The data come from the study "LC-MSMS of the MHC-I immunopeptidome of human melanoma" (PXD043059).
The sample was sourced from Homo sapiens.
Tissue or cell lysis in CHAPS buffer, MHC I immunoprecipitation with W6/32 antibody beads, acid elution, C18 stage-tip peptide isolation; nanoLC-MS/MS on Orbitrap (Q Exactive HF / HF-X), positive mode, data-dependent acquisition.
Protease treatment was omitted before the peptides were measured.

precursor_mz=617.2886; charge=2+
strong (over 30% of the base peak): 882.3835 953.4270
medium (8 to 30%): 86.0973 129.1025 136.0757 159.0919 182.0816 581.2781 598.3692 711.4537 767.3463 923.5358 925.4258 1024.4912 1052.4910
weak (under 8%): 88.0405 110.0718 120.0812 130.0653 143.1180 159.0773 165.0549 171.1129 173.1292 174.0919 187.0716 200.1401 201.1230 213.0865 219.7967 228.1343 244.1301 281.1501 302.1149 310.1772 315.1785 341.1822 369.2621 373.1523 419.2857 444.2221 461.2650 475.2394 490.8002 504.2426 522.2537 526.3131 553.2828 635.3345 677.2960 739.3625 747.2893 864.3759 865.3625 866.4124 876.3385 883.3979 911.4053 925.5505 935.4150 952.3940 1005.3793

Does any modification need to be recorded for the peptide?
No modifications to list.

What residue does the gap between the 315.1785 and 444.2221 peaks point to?
The peaks are 129.0436 apart, matching glutamate (E) with residue mass 129.0426.

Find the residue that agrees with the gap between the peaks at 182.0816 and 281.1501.
The interval measures 99.0685 and matches valine (V), residue mass 99.0684.

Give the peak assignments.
[(182.08, "y(1)"), (281.15, "y(2)"), (159.08, "b(2)"), (315.18, "b(3)"), (444.22, "b(4)"), (581.28, "b(5)"), (882.38, "b(7)"), (953.43, "b(8)"), (1052.49, "b(9)"), (864.38, "b(7)-H2O"), (865.36, "b(7)-NH3"), (935.42, "b(8)-H2O"), (553.28, "a(5)"), (925.43, "a(8)"), (1024.49, "a(9)"), (143.12, "AV-CO internal"), (171.11, "AV internal"), (187.07, "DA internal"), (302.11, "WD internal"), (373.15, "WDA internal"), (88.04, "imm D"), (110.07, "imm H"), (136.08, "imm Y"), (159.09, "imm W")]

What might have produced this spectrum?
GTREHWDAVY (near certain)

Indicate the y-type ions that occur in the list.
y1 and y2.